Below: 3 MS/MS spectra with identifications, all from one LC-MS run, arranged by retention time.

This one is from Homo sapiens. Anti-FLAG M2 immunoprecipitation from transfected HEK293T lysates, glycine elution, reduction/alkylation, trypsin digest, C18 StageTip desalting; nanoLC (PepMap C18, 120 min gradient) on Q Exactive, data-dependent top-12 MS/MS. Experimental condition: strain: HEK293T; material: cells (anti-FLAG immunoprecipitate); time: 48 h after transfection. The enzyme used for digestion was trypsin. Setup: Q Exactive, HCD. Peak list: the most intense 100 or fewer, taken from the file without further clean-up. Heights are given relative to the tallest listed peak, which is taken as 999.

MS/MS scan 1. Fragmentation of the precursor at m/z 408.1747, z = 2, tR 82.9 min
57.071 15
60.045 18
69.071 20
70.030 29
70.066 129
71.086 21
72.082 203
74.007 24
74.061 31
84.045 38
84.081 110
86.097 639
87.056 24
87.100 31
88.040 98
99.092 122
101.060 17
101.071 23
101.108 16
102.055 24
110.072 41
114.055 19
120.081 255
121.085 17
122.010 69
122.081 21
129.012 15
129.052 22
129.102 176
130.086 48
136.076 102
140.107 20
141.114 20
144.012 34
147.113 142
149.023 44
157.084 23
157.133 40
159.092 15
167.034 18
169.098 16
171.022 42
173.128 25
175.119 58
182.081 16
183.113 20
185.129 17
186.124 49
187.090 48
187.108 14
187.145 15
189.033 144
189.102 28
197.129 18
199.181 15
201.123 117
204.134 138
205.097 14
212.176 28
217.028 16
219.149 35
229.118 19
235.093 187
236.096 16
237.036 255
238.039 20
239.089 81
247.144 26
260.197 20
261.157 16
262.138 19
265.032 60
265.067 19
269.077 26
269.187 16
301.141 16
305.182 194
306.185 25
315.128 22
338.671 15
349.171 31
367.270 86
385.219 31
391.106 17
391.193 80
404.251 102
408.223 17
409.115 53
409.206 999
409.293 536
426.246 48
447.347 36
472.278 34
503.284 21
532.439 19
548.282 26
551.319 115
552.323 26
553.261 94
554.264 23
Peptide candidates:
#1 DC(mmts)FVTGK: fairly confident, 95%
Peaks accounted for:
imm. V: 72.082
imm. T: 74.061
imm. K-NH3: 84.081
a1: 88.040
imm. K: 101.108
imm. F: 120.081
imm. F iso1: 121.085
y1-H2O: 129.102
y1-NH3: 130.086
y1: 147.113
y2-H2O: 186.124
y2-NH3: 187.108
y2: 204.134
a2: 237.036
a2 iso1: 238.039
b2: 265.032
y3: 305.182
y3 iso1: 306.185
y4: 404.251
y5: 551.319
y5 iso1: 552.323

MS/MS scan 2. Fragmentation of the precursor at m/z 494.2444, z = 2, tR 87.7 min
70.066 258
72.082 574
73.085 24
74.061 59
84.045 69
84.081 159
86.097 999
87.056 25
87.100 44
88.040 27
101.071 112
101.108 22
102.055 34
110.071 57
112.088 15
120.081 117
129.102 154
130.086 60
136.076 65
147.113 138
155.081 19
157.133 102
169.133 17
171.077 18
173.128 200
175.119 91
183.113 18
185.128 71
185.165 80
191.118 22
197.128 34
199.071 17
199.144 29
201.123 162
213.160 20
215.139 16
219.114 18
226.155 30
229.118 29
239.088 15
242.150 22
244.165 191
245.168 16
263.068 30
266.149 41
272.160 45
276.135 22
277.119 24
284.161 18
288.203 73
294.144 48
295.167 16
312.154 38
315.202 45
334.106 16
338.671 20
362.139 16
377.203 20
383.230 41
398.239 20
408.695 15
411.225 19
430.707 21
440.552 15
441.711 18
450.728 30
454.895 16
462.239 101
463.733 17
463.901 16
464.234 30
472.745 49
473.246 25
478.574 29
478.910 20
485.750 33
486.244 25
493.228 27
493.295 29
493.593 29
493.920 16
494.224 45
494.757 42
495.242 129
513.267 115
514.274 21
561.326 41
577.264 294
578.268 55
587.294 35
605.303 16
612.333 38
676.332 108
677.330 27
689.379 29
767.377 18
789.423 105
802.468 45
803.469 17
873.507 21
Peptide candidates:
#1 (pyro)-QSLVDM(ox)APK: confident, 99%
Peaks accounted for:
imm. P: 70.066
imm. V: 72.082
imm. V iso1: 73.085
a1: 84.045
imm. K-NH3: 84.081
imm. L/I: 86.097
imm. L/I iso1: 87.100
imm. D: 88.040
imm. Q: 101.071
imm. K: 101.108
y1-H2O: 129.102
y1-NH3: 130.086
y1: 147.113
a2: 171.077
internal SL-CO: 173.128
internal SL-H2O: 183.113
internal LV-CO: 185.165
b2: 199.071
internal SL: 201.123
internal LV: 213.160
y2-H2O: 226.155
y2: 244.165
y2 iso1: 245.168
internal DM(ox): 263.068
a3: 284.161
b3-H2O: 294.144
b3: 312.154
y3: 315.202
internal DM(ox)A: 334.106
y6²⁺: 338.671
internal VDM(ox): 362.139
a4: 383.230
y4-CH4SO: 398.239
b4: 411.225
y4: 462.239
y5-CH4SO: 513.267
y5-CH4SO iso1: 514.274
y5: 577.264
y5 iso1: 578.268
y6-CH4SO: 612.333
y6: 676.332
y6 iso1: 677.330
y7: 789.423
Likely also present: LALQALTEK, charge 2, m/z 493.80; its peaks: b2 185.128, y3 377.203, y5 561.326, y6 689.379, y7 802.468, y8 873.507

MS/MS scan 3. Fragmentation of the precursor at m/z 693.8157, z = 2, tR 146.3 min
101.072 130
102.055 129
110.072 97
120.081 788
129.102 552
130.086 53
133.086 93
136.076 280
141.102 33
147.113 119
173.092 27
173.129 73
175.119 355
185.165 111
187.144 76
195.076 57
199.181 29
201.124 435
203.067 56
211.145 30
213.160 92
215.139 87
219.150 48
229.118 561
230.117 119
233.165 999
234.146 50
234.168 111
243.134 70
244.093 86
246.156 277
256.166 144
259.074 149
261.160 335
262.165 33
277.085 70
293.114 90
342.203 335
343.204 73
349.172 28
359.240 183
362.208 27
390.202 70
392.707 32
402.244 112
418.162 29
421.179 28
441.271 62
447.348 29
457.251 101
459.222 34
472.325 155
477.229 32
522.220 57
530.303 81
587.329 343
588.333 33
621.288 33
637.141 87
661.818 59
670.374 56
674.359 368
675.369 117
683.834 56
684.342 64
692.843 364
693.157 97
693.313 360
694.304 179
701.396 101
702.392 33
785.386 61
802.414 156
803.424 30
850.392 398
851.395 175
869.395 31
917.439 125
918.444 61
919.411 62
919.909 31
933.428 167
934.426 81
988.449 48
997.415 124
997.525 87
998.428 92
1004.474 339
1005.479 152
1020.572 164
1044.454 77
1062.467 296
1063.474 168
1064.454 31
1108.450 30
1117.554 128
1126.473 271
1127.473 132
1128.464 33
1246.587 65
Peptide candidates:
#1 FLEM(ox)C(mmts)NDLLAR: confident, 99%
Peaks accounted for:
imm. E: 102.055
imm. F: 120.081
y1: 175.119
a2: 233.165
a2 iso1: 234.168
y2: 246.156
b2: 261.160
b2 iso1: 262.165
y3: 359.240
a3: 362.208
b3: 390.202
y4: 472.325
p-CH4SO²⁺: 661.818
y6: 701.396
y7: 850.392
y7 iso1: 851.395
y8-CH4SO: 933.428
y8-CH4SO iso1: 934.426
y9-CH4SO: 1062.467
y9-CH4SO iso1: 1063.474
y9-H2O: 1108.450
y9: 1126.473
y9 iso1: 1127.473
Likely also present: DLLVTGAYEISDQSGGAGGLR, charge 3, m/z 693.68; its peaks: b2 229.118, b3 342.203, y4 402.244, b4 441.271, y6 530.303, y7 587.329, b7 670.374, y8 674.359, y9 802.414, y10 917.439, y11 1004.474, y12 1117.554